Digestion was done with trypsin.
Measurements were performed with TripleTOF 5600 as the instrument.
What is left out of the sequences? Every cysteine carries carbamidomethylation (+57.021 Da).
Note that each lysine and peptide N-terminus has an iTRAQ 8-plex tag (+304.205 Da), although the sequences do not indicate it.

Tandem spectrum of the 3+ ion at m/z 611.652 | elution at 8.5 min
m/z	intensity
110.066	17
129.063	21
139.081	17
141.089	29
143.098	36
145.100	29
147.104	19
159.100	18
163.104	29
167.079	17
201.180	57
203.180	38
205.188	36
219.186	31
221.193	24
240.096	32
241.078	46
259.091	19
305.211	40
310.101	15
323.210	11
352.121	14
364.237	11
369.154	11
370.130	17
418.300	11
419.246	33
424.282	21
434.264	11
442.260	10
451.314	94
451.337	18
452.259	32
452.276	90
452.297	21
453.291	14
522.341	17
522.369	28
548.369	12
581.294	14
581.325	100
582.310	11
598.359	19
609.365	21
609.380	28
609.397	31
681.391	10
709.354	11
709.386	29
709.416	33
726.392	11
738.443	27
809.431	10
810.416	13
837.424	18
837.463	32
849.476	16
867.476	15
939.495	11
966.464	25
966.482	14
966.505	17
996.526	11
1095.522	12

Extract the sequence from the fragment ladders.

The precursor, m/z 611.652 with charge state 3+, has neutral mass 1831.934 Da.

y ladder, read from the C-terminal end, beginning with water plus a proton (19.018):
y1 451.314: +432.296 = K(+304.21)
y3 609.380: +158.066 = maybe A + S, or G + T; order not shown
y5 867.476: +258.096 = possibly E + E
y6 996.526: +129.050 = E
Going from the last y ion to the whole peptide (MH+): 836.42 = an unresolved gap

We read the b series from the N-terminus, starting from a proton (1.007):
b1 452.276: +451.269 = F with the terminal +304.21
b2 581.325: +129.049 = E
b3 709.386: +128.061 = Q
b5 966.482: +257.096 = maybe C(+57.02) + P, or E + Q; order not shown
b6 1095.522: +129.040 = E

b 709.386 plus y 996.526 differs from the neutral mass plus two protons by 128.04 = Q
b 1095.522 plus y 609.380 differs from the neutral mass plus two protons by 129.05 = E

These singly charged ions give only part of the sequence: FEQQEEE<gap 158.066>K.

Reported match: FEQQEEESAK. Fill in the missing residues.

The gap of 158.066 is SA, calculated 158.069.
The peptide's calculated mass is 1831.941 Da.

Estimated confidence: 99%
Fragment ions: {"y1": 451.314, "y3": 609.380, "y4": 738.443, "y5": 867.476, "y6": 996.526, "b1": 452.276, "b2": 581.325, "b3": 709.386, "b5": 966.482, "b6": 1095.522, "y5-H2O": 849.476, "a1": 424.282, "a3": 681.391, "whole tag": 305.211}